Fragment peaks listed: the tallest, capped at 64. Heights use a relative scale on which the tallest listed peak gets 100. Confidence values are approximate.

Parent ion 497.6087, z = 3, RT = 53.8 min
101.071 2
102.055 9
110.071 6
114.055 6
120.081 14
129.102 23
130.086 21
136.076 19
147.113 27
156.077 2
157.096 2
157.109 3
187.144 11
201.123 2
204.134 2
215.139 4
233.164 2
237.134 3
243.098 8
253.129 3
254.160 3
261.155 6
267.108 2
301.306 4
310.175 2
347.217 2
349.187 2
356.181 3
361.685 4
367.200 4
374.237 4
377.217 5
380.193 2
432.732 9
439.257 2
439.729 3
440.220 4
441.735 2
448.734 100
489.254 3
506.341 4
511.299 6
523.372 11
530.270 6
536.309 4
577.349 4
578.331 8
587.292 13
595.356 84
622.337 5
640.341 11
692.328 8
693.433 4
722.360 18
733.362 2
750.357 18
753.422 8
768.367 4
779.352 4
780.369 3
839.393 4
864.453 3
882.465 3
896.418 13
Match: RPLLDPRFEGYK (fairly confident)
Chemical formula: C69H107N19O18
Calculated monoisotopic mass: 1489.8041 Da
Precursor error: +0.1 ppm
Backbone bonds with an ion: 5 of 11
Neutral mass: 1489.804 Da
Residues the ladder does not order: R1-P2, L3-D5, P6-E9
Peak assignments: 147.113 -> y1, 310.175 -> y2, 367.200 -> y3, 448.734 -> y7++, 254.160 -> b2, 595.356 -> b5, 129.102 -> y1-H2O, 130.086 -> y1-NH3, 349.187 -> y3-H2O, 439.729 -> y7-H2O++, 440.220 -> y7-NH3++, 237.134 -> b2-NH3, 577.349 -> b5-H2O, 578.331 -> b5-NH3, 439.257 -> internal PLLD, 530.270 -> internal PRFE, 536.309 -> internal PLLDP, 587.292 -> internal PRFEG, 750.357 -> internal PRFEGY, 102.055 -> imm E, 120.081 -> imm F, 136.076 -> imm Y

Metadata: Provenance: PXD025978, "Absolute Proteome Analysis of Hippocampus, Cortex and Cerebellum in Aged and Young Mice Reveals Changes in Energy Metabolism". Sample from Mus musculus. Proteolysis: trypsin. Setup: Q Exactive HF, HCD.